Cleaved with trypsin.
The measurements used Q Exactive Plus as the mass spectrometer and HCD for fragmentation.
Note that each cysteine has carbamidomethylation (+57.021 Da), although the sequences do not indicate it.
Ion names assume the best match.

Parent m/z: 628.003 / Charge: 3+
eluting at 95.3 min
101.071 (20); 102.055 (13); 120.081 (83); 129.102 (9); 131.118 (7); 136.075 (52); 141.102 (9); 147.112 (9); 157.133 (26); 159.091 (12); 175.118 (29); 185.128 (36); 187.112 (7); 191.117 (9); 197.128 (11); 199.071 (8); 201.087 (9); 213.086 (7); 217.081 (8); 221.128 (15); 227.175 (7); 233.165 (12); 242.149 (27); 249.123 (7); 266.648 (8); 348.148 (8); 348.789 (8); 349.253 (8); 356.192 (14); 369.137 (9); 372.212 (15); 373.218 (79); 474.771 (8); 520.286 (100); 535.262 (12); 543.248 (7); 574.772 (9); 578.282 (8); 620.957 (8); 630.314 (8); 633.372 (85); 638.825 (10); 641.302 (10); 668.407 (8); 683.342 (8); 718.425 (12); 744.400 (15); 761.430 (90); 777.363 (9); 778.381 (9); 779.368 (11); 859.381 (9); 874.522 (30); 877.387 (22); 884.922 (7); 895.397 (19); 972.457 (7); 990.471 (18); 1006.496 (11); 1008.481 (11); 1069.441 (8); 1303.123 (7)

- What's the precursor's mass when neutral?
  1880.987 Da, which is the difference m/z − 1.00728 multiplied by 3.

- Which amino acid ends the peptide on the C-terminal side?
  Residue: arginine (R).

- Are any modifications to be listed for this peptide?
  No modifications to list.

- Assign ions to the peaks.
  y1+ 175.118, y3+ 373.218, y3++ 187.112, y4+ 520.286, y5+ 633.372, y6+ 761.430, y7+ 874.522, b2+ 185.128, b5+ 578.282, b8+ 895.397, b9+ 1008.481, y3-NH3+ 356.192, y6-NH3+ 744.400, y6-H2O++ 372.212, b8-H2O+ 877.387, b9-H2O+ 990.471, a2+ 157.133, internal TD-H2O 199.071, internal AE 201.087, internal TD 217.081, internal LL 227.175, internal LQ 242.149, imm(Q) 101.071, imm(E) 102.055, imm(F) 120.081, imm(Y) 136.075

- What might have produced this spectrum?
  LAETYTDTLLQLFPTR
Confidence: 99%